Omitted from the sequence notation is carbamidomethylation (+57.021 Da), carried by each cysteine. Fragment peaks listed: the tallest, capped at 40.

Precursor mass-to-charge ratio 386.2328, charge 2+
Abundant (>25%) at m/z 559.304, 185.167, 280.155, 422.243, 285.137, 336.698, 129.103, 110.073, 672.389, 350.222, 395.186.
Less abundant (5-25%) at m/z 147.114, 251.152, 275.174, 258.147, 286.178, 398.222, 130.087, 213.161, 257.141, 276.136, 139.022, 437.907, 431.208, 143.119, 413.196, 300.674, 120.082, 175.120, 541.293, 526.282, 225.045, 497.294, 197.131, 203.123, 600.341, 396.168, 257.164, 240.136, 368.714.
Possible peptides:
1. VLHFQK [confident, 99%]
Molecular formula: C37H58N10O8
Mass error: +9.2 ppm
Bond coverage: 5 of 5
Protein: Translation initiation factor eIF2B subunit epsilon (EIF2B5, Q13144)
Taxon: Homo sapiens
Observed mass: 770.451 Da
Assigned peaks: 559.304: y4, 185.167: a2, 280.155: y4++, 422.243: y3, 285.137: int HF, 336.698: y5++, 129.103: y1-H2O, 110.073: imm(H), 672.389: y5, 350.222: b3, 147.114: y1, 251.152: int LH, 275.174: y2, 258.147: y2-NH3, 398.222: int LHF, 130.087: y1-NH3, 213.161: b2, 257.141: int HF-CO, 276.136: int FQ, 413.196: int HFQ, 120.082: imm(F), 541.293: y4-H2O, 526.282: int LHFQ, 497.294: b4, 257.164: y2-H2O

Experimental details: The sample under study is from Homo sapiens. Digest: trypsin. The fragmentation method was HCD.